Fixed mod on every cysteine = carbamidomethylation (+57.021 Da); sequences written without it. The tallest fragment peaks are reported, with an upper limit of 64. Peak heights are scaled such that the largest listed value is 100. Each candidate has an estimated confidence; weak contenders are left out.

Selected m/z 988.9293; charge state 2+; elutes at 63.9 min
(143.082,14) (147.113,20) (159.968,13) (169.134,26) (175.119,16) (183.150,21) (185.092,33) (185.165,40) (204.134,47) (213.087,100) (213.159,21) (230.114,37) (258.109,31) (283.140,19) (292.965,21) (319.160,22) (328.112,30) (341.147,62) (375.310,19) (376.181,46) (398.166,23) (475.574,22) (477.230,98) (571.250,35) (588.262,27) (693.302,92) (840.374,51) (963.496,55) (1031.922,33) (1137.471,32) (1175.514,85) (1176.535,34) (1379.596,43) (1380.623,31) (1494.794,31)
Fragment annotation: int. DP (213.09) | y5 (477.23) | y7 (693.30) | y11 (1175.51) | int. PDQ (341.15) | y8 (840.37) | y2 (204.13) | y4 (376.18) | y13 (1379.60) | a3 (230.11) | int. DP-28 (185.09) | b11 (1137.47) | b3 (258.11) | int. DPD (328.11) | y11(2+) (588.26) | int. PDQG (398.17) | y3 (319.16) | y1 (147.11) | b2 (143.08)
Leading candidate: AADPDQGFSTFFSETGN(+0.98)GK, secure
Chemical formula: C86H121N21O33 | Monoisotopic mass: 1975.8436 Da | Precursor mass error: +0.2 ppm | Intensity explained: 67% | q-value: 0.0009 | Protein match: Tubulin alpha chain (MMYC01_202295, A0A175W8P0) | Location: 42-60 | Taxon: Madurella mycetomatis | Precursor neutral mass: 1975.844 Da | Order taken from the database: P4-Q6, G7-F8, S9-F11, S13-E14

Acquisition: Source species: Madurella mycetomatis. Recorded for this sample: strain: MM55; material: mycelia; treatment: iron limitation; time: 7 days; medium: iron-deplete yeast nitrogen base with glucose and glutamine, pH 6.5; extract: SDS lysate, FASP tryptic digest. Proteins were digested with trypsin. The measurements used Q Exactive as the mass spectrometer and HCD for fragmentation.